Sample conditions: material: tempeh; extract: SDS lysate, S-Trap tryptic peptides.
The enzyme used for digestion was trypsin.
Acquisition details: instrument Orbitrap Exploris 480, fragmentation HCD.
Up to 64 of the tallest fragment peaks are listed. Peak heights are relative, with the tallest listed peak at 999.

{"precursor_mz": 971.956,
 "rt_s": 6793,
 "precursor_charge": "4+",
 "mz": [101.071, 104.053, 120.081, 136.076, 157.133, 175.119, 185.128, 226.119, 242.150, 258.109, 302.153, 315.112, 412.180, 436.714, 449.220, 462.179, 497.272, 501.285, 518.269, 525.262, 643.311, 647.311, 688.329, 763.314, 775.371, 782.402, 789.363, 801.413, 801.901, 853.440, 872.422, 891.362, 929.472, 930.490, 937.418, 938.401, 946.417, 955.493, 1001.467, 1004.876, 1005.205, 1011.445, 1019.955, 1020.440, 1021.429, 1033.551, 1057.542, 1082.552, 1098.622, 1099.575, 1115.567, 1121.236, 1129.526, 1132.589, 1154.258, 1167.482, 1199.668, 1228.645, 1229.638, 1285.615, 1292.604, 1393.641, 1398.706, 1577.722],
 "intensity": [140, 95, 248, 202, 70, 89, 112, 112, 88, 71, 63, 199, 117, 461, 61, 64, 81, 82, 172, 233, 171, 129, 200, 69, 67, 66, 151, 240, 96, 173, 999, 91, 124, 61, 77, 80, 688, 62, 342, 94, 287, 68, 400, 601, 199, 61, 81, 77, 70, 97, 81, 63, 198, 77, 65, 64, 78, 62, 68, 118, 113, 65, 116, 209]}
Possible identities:
1. GPQEIYIQQGNGIFGMIFPGC(+57.02)PSTYQEPQESQQR - 99%
Mods: carbamidomethylation on C21
Explained intensity: 67%
Bond coverage: 19 of 33
Specificity: one end was not made by the enzyme
Interpreted peaks: 101.071 immonium Q | 104.053 immonium M | 120.081 immonium F | 136.076 immonium Y | 175.119 y1 | 226.119 PQ internal | 242.150 IQ internal | 258.109 QE internal | 302.153 GMI internal | 315.112 PGC(+57.02) internal | 412.180 b4 | 436.714 y7++ | 449.220 IFGM internal | 462.179 FPGC(+57.02) internal | 497.272 a5 | 518.269 y4 | 525.262 b5 | 647.311 y5 | 688.329 b6 | 775.371 y6 | 789.363 y13++ | 801.413 b7 | 872.422 y7 | 929.472 b8 | 937.418 y16-H2O++ | 946.417 y16++ | 1001.467 y8 | 1011.445 y17-NH3++ | 1019.955 y17++ | 1057.542 b9 | 1129.526 y9 | 1285.615 b12 | 1393.641 y11 | 1398.706 b13 | 1577.722 y13